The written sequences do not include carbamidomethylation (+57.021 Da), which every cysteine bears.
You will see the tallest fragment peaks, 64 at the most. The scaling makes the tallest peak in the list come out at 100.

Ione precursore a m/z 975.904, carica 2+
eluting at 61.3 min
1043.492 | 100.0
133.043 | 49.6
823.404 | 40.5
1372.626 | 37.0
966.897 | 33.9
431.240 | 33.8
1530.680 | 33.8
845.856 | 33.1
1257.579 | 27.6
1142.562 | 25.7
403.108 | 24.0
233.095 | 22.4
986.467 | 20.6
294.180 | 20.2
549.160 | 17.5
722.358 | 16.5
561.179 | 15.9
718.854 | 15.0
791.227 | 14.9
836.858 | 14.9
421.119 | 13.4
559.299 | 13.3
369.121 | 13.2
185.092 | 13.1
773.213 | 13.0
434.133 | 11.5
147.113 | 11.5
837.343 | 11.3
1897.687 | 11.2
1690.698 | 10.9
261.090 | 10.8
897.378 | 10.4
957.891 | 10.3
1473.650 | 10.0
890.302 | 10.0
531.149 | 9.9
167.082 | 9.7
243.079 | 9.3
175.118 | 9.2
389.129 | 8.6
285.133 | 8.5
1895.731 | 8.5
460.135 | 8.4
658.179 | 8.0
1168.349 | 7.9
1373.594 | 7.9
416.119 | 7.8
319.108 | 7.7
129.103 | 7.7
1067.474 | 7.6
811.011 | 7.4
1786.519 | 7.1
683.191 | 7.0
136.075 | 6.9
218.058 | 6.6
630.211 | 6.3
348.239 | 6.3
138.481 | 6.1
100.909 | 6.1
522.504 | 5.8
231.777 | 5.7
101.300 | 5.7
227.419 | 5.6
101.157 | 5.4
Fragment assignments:
- y1 +K, 147.113
- y2 +F, 294.180
- y3 +H, 431.240
- y4 +Q, 559.299
- y5 +Y, 722.358
- y6 +T, 823.404
- y7 +Y, 986.467
- y8 +G, 1043.492
- y9 +V, 1142.562
- y10 +D, 1257.579
- y11 +D, 1372.626
- y12 +T, 1473.650
- y13 +G, 1530.680
- y14 +C, 1690.698
- y14^2, 845.856
- b2 +EM, 261.090
- b3 +C, 421.119
- y1-H2O, 129.103
- y14-H2O^2, 836.858
- y14-NH3^2, 837.343
- b2-H2O, 243.079
- b3-H2O, 403.108
- b4-H2O, 460.135
- b5-H2O, 561.179
- b7-H2O, 791.227
- b8-H2O, 890.302
- a2, 233.095
- precursor-H2O^2, 966.897
- internal CG, 218.058
- internal HF, 285.133
- internal CGT, 319.108
- internal GTDD, 389.129
- internal CGTD, 434.133
- imm. C(cam), 133.043
- imm. Y, 136.075
Candidates:
* EMCGTDDVGYTYQHFK 0.99
Molecular formula: C84H119N21O29S2
Calculated mass: 1949.7924 Da
Intensity explained: 74%
Cleavages seen: 14 of 15
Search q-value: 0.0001
Protein match: Aspartyl aminopeptidase (AXG93_1712s1670, A0A176VZ18)
Position in protein: 586-601
Taxon: Marchantia polymorpha

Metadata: The material is from Marchantia polymorpha. Sample conditions: run type: fraction series; material: thallus with rhizoids; pooled conditions: Tak-1, Tak-2, Mpfer-1, Mpmri-1; extract: strong cation exchange fractionation; fraction: SCX fraction 7. enzyme=trypsin. Recorded with HCD fragmentation (instrument: Q Exactive Plus).